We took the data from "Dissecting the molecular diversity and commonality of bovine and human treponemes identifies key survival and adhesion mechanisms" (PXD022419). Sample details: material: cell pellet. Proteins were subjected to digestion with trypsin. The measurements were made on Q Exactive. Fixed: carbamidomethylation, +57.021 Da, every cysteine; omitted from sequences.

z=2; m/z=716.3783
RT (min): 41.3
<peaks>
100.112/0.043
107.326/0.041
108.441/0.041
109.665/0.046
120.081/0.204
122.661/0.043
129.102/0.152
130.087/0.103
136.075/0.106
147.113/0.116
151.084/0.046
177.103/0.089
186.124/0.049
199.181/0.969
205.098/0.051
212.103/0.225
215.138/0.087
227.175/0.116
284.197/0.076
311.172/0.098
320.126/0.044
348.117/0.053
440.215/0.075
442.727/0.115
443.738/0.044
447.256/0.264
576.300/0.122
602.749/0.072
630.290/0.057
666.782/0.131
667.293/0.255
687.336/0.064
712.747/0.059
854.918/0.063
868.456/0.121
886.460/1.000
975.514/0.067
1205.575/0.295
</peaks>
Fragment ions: 147.113 (y1+ +K); 447.256 (y4+ +GKD); 576.300 (y5+ +E); 886.460 (y8+ +PNV); 443.738 (y8++); 1205.575 (y11+ +GFD); 227.175 (b2+ +II); 284.197 (b3+ +G); 129.102 (y1-H2O+); 130.087 (y1-NH3+); 868.456 (y8-H2O+); 199.181 (a2+); 177.103 (int. GF-CO); 186.124 (int. GK); 205.098 (int. GF); 212.103 (int. PN); 311.172 (int. PNV); 320.126 (int. GFD); 440.215 (int. PNVE); 120.081 (imm. F)
Top hit: IIGFDPNVEGKDK (confidence 99%)
Precursor error: +1.0 ppm
Bonds covered: 6 of 12
From protein: 2',3'-cyclic-nucleotide 2'-phosphodiesterase/3'-nucleotidase (HMPREF9195_00555, A0AA87TFS9)
Position in protein: 591-603